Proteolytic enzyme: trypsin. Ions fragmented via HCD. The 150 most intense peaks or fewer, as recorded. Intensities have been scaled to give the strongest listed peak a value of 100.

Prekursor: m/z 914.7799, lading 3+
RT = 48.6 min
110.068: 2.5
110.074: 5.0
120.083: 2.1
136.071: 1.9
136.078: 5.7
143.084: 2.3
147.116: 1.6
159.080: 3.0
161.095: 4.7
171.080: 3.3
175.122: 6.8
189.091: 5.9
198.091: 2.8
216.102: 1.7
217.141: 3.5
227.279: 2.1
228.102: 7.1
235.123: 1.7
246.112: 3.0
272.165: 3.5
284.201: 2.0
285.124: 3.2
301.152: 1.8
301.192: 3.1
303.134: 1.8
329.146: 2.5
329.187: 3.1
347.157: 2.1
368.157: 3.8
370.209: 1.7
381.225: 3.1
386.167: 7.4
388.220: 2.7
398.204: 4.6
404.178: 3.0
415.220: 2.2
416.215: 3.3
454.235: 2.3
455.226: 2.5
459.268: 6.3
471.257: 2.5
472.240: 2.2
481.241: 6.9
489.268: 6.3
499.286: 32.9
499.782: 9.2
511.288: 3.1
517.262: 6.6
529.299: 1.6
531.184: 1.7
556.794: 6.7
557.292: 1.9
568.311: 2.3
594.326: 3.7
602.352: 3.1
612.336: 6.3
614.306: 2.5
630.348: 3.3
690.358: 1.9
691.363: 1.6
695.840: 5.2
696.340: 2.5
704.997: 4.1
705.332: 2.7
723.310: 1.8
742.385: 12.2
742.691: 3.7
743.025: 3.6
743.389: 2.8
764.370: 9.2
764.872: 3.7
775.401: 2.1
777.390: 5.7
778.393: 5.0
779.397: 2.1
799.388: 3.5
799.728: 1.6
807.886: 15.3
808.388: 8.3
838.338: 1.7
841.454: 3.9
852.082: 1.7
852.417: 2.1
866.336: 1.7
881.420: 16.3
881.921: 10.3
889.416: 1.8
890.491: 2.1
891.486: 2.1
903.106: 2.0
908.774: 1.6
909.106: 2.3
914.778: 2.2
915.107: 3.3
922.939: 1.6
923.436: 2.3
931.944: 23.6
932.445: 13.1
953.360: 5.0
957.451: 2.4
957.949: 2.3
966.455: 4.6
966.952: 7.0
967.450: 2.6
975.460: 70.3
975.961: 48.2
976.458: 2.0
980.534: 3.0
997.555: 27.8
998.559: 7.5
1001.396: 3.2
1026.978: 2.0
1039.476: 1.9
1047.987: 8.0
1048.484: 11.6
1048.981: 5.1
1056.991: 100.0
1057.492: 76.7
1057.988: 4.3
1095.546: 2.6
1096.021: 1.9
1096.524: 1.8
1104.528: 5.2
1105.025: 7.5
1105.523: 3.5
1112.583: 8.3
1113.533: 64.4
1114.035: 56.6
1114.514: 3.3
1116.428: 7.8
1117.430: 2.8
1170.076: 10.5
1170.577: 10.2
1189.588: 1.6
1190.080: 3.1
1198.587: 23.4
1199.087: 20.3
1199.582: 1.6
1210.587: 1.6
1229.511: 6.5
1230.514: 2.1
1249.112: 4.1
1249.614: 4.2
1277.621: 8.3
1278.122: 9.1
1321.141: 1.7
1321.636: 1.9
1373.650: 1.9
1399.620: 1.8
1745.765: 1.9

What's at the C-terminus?
Arginine, R.

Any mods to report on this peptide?
No reportable modification.

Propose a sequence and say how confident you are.
TSGTGLLYSTFSHYDDVRPGEVGQR (99%)

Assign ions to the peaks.
459.27 -> y4, 742.39 -> y7, 997.56 -> y9, 499.29 -> y9++, 1112.58 -> y10, 556.79 -> y10++, 614.31 -> y11++, 695.84 -> y12++, 764.37 -> y13++, 807.89 -> y14++, 881.42 -> y15++, 931.94 -> y16++, 975.46 -> y17++, 1056.99 -> y18++, 1113.53 -> y19++, 1170.08 -> y20++, 1198.59 -> y21++, 1249.11 -> y22++, 1277.62 -> y23++, 852.08 -> y23+++, 1321.14 -> y24++, 347.16 -> b4, 404.18 -> b5, 517.26 -> b6, 630.35 -> b7, 1745.77 -> b16, 980.53 -> y9-NH3, 1095.55 -> y10-NH3, 1210.59 -> y11-NH3, 1373.65 -> y12-NH3, 923.44 -> y16-NH3++, 966.46 -> y17-H2O++, 966.95 -> y17-NH3++, 1047.99 -> y18-H2O++, 1048.48 -> y18-NH3++, 1104.53 -> y19-H2O++, 1189.59 -> y21-H2O++, 1190.08 -> y21-NH3++, 329.15 -> b4-H2O, 386.17 -> b5-H2O, 612.34 -> b7-H2O, 775.40 -> b8-H2O, 489.27 -> a6, 602.35 -> a7, 908.77 -> prec-H2O+++, 914.78 -> prec+++, 531.18 -> int(HYDD), 110.07 -> imm. H, 120.08 -> imm. F, 557.29 -> y10++ 13C, 696.34 -> y12++ 13C, 743.39 -> y7 13C, 764.87 -> y13++ 13C, 808.39 -> y14++ 13C, 852.42 -> y23+++ 13C, 881.92 -> y15++ 13C, 909.11 -> prec-H2O+++ 13C, 915.11 -> prec+++ 13C, 932.45 -> y16++ 13C, 967.45 -> y17-NH3++ 13C, 975.96 -> y17++ 13C, 976.46 -> y17++ 13C2, 998.56 -> y9 13C, 1048.98 -> y18-NH3++ 13C, 1057.49 -> y18++ 13C, 1057.99 -> y18++ 13C2, 1105.03 -> y19-H2O++ 13C, 1105.52 -> y19-H2O++ 13C2, 1114.04 -> y19++ 13C, 1170.58 -> y20++ 13C, 1199.09 -> y21++ 13C, 1199.58 -> y21++ 13C2, 1249.61 -> y22++ 13C, 1278.12 -> y23++ 13C, 1321.64 -> y24++ 13C